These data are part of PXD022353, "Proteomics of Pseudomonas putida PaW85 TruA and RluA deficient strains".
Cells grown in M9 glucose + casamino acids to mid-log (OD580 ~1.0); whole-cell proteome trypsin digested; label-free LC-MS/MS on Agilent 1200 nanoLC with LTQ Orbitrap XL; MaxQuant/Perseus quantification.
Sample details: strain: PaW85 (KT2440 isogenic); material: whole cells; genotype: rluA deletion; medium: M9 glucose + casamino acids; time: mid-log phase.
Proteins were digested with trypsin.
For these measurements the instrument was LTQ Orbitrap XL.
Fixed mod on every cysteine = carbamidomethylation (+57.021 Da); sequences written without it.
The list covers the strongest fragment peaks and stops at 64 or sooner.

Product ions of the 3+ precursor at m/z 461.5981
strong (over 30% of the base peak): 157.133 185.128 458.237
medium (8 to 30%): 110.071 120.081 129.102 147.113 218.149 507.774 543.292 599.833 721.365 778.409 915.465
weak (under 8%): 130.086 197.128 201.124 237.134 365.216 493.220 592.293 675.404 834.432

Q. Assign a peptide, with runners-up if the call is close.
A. ALIAVHGNEIFAK, high

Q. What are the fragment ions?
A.
m/z 110.071: imm. H
m/z 120.081: imm. F
m/z 129.102: y1-H2O
m/z 130.086: y1-NH3
m/z 147.113: y1
m/z 157.133: a2
m/z 185.128: b2
m/z 201.124: y2-NH3
m/z 218.149: y2
m/z 237.134: internal-VH
m/z 365.216: y3
m/z 458.237: y8^2
m/z 507.774: y9^2
m/z 543.292: y10^2
m/z 599.833: y11^2
m/z 778.409: y7
m/z 915.465: y8

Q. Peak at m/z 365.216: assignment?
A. m/z: 365.216 | Ion: y3 | Description: the last 3 residues (FAK), charge 1+

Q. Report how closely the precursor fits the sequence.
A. That is an error of +0.5 ppm, since the calculated m/z is 461.5979.

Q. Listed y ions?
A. y1, y2, y3, y7, y8, y9, y10 and y11.

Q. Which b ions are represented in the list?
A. b2.